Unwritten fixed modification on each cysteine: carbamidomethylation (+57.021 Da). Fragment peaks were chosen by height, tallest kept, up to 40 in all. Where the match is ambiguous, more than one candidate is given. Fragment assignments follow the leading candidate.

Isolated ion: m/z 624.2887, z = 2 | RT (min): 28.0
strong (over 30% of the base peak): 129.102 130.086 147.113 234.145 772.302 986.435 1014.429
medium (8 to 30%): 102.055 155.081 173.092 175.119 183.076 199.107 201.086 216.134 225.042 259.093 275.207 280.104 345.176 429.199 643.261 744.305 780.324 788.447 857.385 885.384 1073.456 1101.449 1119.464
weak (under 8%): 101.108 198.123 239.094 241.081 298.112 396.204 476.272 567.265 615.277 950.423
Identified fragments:
- y1, 147.11
- y2, 234.15
- y4, 476.27
- y9^2, 567.27
- b6, 643.26
- b7, 772.30
- b8, 885.38
- b9, 1014.43
- y1-H2O, 129.10
- y1-NH3, 130.09
- y2-H2O, 216.13
- y3-H2O, 345.18
- a7, 744.31
- a9, 986.44
- prec-H2O^2, 615.28
- internal GP, 155.08
- immonium K, 101.11
- immonium E, 102.06
Best match: GGPCRDELESK (99%)
Modifications: only the fixed ones | Elemental formula: C49H82N16O20S | Monoisotopic mass: 1246.5612 Da | Precursor error: +1.3 ppm | Matched intensity: 72% | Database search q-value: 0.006 | Precursor neutral mass: 1246.563 Da | Order taken from the database: P3-D6

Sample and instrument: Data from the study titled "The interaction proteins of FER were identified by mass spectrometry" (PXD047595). organism=Arabidopsis thaliana. Conditions of this sample: genotype: FER-GFP transgenic; treatment: FER-GFP pull-down. Proteins were proteolysed with trypsin. Mass spectrometer Q Exactive Plus, fragmentation HCD.